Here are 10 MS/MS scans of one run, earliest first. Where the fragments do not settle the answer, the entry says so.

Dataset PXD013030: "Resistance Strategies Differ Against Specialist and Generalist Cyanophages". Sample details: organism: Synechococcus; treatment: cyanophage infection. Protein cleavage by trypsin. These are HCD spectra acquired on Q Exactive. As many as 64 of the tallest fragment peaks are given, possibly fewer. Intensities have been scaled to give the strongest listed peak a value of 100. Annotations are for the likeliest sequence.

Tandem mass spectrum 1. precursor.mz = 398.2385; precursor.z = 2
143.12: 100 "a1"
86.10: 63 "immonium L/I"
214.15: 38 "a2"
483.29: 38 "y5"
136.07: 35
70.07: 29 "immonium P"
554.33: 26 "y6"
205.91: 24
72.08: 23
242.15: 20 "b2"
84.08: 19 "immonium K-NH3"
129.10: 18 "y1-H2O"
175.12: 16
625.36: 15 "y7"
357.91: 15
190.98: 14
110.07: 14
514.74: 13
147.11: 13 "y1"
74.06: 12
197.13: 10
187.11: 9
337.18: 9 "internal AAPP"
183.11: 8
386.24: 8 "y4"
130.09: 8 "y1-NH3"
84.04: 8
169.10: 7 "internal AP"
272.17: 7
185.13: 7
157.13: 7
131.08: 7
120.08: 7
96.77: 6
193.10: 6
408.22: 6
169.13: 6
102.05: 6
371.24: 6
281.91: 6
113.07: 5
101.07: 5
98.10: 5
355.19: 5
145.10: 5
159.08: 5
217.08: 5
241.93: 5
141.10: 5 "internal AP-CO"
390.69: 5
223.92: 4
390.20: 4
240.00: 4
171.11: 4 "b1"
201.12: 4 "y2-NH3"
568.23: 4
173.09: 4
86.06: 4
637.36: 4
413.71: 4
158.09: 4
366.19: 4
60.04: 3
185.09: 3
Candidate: [Carbamidomethyl]-LAAPPAAK - 0.85
Residues whose order the peaks leave open: P5-A7

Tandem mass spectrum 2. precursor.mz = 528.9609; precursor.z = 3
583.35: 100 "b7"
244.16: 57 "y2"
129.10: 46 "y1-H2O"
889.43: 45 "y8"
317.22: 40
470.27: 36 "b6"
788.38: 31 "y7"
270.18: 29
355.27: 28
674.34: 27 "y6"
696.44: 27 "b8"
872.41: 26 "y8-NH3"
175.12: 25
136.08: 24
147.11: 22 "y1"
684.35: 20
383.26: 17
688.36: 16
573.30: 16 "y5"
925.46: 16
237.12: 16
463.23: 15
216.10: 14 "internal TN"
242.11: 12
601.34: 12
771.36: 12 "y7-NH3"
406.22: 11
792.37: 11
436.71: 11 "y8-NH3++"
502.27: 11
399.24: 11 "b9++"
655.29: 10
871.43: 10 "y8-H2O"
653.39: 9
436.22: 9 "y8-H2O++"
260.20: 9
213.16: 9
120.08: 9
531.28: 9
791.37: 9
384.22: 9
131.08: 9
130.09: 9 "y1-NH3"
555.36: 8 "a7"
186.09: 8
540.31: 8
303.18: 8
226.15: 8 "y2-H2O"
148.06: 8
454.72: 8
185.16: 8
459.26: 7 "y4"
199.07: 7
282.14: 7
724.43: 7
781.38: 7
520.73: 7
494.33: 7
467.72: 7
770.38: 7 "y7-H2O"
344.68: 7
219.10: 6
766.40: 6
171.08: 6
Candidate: KAAAGALITNTNSQPK - 0.99
Peptide ends: one end was not made by the enzyme
Residues whose order the peaks leave open: K1-A6, S13-Q14

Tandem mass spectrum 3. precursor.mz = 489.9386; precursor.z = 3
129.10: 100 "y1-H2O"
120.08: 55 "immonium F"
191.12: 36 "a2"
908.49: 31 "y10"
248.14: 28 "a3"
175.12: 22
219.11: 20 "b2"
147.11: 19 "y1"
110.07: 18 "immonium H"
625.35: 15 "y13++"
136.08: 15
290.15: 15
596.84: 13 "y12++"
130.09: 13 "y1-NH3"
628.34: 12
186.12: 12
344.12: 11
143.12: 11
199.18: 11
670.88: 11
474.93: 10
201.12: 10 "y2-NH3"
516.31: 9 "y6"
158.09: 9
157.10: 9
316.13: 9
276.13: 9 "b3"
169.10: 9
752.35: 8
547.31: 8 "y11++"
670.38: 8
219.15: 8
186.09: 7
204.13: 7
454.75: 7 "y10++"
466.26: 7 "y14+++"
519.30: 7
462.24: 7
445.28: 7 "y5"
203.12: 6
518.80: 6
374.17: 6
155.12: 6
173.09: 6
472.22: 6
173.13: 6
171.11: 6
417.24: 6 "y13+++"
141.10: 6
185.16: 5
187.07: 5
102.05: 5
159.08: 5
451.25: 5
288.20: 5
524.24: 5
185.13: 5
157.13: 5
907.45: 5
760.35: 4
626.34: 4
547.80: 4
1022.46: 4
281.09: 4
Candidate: AFGVK[Carbamidomethyl]PTGHAGLGAK - 0.70

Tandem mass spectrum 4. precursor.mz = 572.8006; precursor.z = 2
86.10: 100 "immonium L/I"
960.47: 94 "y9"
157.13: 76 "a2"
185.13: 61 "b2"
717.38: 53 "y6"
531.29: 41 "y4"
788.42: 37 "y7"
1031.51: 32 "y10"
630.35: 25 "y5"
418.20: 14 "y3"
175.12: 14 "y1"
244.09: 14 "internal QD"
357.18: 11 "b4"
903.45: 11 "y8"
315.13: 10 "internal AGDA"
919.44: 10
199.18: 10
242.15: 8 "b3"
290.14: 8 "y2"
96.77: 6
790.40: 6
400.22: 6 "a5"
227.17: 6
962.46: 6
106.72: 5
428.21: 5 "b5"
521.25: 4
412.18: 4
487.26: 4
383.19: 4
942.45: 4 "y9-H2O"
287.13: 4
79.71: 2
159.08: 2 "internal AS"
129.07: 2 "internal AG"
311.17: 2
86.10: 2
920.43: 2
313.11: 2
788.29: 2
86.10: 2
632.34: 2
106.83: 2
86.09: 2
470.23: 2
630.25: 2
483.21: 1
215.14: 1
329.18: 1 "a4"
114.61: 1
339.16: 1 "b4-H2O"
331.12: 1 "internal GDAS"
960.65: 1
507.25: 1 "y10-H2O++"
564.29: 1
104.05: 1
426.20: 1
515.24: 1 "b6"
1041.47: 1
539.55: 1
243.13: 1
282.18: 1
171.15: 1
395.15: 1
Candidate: LAGDASVLQDR - 0.99
Peptide ends: one end was not made by the enzyme
Residues whose order the peaks leave open: none

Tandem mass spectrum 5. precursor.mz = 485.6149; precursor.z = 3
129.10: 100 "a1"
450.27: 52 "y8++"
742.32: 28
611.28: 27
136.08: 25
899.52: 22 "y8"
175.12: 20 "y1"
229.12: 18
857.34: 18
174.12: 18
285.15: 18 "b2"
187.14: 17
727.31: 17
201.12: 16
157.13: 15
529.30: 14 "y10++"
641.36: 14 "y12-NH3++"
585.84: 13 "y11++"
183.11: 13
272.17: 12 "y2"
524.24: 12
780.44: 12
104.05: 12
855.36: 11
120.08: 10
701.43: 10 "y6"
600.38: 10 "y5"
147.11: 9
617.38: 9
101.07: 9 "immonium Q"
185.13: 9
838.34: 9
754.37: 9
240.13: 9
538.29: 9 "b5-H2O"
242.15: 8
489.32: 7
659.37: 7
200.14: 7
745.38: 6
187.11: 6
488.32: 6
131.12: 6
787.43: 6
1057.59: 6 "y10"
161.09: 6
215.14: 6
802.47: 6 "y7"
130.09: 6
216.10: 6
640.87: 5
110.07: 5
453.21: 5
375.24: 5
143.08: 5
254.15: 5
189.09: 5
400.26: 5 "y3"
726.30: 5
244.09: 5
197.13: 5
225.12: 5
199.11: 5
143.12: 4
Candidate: [Carbamidomethyl]-VQLSAPTTSLKPR - 0.70

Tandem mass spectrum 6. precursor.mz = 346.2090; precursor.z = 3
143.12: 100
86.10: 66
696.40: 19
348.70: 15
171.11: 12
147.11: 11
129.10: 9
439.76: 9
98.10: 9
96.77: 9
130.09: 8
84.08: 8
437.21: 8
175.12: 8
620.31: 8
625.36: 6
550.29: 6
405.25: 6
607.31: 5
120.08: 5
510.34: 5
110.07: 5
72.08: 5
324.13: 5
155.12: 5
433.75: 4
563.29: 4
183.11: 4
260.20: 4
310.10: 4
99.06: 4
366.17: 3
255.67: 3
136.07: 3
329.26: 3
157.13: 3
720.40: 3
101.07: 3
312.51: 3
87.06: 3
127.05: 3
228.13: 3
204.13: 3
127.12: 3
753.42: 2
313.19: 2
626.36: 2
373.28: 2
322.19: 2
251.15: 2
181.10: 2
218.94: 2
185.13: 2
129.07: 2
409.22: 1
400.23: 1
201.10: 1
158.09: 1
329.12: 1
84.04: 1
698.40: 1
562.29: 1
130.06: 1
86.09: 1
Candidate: unassigned

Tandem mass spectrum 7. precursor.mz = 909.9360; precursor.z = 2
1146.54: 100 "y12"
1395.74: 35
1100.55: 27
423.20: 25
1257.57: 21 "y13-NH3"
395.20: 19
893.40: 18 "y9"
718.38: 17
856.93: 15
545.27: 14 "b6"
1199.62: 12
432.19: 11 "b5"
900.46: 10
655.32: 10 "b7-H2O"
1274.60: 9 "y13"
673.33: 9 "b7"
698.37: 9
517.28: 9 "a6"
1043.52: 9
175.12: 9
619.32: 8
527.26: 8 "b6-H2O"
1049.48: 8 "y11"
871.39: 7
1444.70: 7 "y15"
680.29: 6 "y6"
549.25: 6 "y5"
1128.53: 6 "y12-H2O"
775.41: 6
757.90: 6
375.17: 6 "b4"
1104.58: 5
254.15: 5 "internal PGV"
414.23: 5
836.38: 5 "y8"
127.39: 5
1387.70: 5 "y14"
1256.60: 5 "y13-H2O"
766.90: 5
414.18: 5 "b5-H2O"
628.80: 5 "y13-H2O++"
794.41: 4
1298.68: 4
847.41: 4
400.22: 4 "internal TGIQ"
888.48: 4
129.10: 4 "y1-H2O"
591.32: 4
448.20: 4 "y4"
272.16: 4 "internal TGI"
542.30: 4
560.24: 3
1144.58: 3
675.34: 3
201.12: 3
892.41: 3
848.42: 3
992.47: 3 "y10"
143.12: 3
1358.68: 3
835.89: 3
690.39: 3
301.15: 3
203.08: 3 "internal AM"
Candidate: AAMTGIQPGVGGVMTGDEK - 0.99
Peptide ends: one end was not made by the enzyme
Residues whose order the peaks leave open: A1-T4, G12-V13, G16-K19

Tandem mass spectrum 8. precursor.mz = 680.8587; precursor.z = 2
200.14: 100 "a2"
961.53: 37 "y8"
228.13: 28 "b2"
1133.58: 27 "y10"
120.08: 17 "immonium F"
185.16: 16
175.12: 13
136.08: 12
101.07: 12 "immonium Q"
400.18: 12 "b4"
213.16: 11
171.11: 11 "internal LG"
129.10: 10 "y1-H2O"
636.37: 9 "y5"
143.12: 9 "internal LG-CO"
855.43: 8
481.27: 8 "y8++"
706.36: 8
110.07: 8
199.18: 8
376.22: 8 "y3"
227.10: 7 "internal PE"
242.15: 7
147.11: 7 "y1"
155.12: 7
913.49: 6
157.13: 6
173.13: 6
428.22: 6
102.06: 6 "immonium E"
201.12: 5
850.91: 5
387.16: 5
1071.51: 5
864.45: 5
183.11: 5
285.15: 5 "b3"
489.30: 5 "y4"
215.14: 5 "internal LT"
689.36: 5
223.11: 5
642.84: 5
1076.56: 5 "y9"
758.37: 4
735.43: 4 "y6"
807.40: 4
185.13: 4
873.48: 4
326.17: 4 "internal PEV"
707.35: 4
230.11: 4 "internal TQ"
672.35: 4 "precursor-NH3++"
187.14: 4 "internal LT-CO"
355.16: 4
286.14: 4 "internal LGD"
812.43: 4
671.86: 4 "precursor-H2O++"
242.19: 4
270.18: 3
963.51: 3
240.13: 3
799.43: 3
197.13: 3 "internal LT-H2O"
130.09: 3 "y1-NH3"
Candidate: [Carbamidomethyl]-GLGDPEVFLTQK - 0.70

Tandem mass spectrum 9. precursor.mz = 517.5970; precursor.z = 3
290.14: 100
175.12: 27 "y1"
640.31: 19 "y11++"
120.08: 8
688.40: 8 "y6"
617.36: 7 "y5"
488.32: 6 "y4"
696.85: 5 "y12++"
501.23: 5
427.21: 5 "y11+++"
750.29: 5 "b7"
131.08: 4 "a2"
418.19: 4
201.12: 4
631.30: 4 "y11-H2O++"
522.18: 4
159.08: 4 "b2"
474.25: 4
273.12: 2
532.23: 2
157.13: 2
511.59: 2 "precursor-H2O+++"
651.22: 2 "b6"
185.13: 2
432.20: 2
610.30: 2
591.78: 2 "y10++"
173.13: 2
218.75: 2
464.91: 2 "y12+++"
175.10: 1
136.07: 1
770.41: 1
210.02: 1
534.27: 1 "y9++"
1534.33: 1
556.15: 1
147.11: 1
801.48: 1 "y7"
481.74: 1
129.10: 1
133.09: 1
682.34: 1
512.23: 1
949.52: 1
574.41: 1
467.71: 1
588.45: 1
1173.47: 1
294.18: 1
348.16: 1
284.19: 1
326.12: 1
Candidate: SALPDEVLAESLIR, carrying a calcium ion in place of two protons (+37.947 Da) at an undetermined site - 0.90

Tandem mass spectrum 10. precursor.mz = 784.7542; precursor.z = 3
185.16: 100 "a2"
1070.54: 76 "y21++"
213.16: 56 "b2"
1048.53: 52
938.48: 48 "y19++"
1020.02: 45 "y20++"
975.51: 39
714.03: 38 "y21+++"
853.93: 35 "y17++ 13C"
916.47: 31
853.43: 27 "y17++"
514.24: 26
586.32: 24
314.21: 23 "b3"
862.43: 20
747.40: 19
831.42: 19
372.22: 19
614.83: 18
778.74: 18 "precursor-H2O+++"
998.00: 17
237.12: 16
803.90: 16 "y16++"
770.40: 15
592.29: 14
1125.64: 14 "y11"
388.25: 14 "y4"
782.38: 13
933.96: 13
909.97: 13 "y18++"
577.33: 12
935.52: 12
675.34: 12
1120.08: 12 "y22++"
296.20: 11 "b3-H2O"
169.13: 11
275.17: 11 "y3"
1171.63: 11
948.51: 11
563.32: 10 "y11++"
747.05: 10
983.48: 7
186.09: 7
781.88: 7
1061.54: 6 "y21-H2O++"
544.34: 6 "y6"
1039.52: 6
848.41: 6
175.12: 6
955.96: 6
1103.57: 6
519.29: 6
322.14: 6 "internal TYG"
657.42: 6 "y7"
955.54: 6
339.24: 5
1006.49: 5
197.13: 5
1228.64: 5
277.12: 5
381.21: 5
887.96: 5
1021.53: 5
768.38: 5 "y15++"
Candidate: LVTYGIVAGDVTPIEEIGVIGAK + a potassium ion in place of a proton (+37.956 Da) (site open) - 0.90